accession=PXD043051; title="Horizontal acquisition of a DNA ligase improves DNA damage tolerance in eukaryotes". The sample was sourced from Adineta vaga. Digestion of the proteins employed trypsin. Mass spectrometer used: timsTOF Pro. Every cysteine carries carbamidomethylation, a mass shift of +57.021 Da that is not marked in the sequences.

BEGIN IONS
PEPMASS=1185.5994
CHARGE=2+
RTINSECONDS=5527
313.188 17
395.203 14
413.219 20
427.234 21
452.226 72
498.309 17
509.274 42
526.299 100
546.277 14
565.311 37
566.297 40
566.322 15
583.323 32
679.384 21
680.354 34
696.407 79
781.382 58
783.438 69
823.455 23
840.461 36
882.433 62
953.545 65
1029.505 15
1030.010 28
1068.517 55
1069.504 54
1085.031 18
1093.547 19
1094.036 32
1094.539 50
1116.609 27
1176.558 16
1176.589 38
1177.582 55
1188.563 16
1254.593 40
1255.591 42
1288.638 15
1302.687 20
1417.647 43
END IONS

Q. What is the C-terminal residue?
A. Arginine, written R.

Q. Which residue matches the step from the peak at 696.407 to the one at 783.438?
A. Gap of 87.031 observed, consistent with residue mass 87.032 for serine (S).

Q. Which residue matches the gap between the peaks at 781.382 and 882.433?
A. Spacing 101.051 -> threonine (T), residue mass 101.048.

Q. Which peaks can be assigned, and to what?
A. [(395.203, "y3 +GYR"), (452.226, "y4 +G"), (565.311, "y5 +I"), (781.382, "y7 +TD"), (882.433, "y8 +T"), (1068.517, "y9 +W"), (1254.593, "y10 +W"), (1417.647, "y11 +Y"), (413.219, "b4"), (583.323, "b6 +VA"), (696.407, "b7 +L"), (783.438, "b8 +S"), (840.461, "b9 +G"), (953.545, "b10 +I"), (1116.609, "b11 +Y"), (1302.687, "b12 +W"), (566.297, "b6-17"), (679.384, "b7-17"), (1176.589, "p-18(2+)"), (1255.591, "y10 iso1")]

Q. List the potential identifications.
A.
- VAQNVALSGIYWWTTDIGGYR (prob. 99%)

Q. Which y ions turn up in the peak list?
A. y3, y4, y5, y7, y8, y9, y10 and y11.